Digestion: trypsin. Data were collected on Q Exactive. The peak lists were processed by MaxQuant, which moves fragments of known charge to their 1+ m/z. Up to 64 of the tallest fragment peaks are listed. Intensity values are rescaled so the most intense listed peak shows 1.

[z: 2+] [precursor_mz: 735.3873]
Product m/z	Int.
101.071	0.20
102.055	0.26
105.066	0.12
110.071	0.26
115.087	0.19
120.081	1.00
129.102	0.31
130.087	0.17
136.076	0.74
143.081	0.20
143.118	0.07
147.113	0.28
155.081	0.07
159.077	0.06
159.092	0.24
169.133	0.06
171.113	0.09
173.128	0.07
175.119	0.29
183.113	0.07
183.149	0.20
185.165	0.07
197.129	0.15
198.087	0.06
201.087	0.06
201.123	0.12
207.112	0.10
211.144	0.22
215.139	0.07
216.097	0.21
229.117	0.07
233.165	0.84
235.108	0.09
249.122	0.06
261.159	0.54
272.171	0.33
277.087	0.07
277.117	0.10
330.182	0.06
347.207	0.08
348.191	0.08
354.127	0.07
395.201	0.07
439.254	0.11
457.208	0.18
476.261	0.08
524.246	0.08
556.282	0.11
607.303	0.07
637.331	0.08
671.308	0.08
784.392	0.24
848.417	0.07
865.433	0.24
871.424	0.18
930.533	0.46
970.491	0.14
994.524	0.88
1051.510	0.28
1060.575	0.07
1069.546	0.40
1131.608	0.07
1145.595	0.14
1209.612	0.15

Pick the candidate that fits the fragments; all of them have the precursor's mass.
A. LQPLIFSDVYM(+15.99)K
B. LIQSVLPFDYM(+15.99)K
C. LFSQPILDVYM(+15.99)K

Final answer: C, LFSQPILDVYM(+15.99)K.

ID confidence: secure
Fragment assignments: 101.07 imm Q | 120.08 imm F | 129.10 y1-H2O | 130.09 y1-NH3 | 136.08 imm Y | 147.11 y1 | 183.15 int PI-CO | 198.09 int SQ-H2O | 201.12 int LD-CO | 207.11 int FS-CO | 211.14 int PI | 216.10 int SQ | 229.12 int LD | 233.17 a2 | 235.11 int FS | 261.16 b2 | 277.12 y2-NH3 | 330.18 b3-H2O | 348.19 b3 | 439.25 int PILD | 457.21 y3 | 556.28 y4 | 671.31 y5 | 784.39 y6 | 930.53 y8-CH4SO | 994.52 y8 | 1209.61 y10